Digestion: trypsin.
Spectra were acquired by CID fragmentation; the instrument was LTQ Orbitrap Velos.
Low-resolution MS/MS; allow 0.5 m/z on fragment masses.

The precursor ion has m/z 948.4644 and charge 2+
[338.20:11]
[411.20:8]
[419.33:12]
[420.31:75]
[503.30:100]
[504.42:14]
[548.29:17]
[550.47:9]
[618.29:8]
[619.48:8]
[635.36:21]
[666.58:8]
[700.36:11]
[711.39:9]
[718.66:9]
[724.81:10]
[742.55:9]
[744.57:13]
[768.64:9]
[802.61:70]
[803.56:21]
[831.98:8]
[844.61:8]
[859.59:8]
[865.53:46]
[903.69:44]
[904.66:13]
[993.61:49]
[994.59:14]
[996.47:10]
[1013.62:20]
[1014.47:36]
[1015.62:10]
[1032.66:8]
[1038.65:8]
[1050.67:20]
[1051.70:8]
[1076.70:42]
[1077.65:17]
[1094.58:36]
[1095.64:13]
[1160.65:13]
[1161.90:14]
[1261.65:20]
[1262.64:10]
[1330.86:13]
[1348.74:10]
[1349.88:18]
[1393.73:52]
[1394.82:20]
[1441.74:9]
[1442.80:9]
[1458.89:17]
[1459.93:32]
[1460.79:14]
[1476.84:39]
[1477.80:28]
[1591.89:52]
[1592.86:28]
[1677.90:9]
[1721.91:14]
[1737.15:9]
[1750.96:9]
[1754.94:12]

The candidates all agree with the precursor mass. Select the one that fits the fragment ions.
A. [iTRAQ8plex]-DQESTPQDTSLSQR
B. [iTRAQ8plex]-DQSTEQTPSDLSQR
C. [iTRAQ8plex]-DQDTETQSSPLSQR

Pick B, [iTRAQ8plex]-DQSTEQTPSDLSQR. Matching b and y ions: 8 for A, 16 for B and 8 for C.

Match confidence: very high
What each peak is: 503.30 y4, 802.61 y7, 903.69 y8, 1160.65 y10, 1261.65 y11, 1348.74 y12, 1476.84 y13, 420.31 b1, 548.29 b2, 635.36 b3, 865.53 b5, 993.61 b6, 1094.58 b7, 1393.73 b10, 1721.91 b13, 1013.62 y9-H2O, 1076.70 b7-H2O, 504.42 y4 M+1, 803.56 y7 M+1, 904.66 y8 M+1, 994.59 b6 M+1, 1095.64 b7 M+1, 1262.64 y11 M+1, 1394.82 b10 M+1, 1477.80 y13 M+1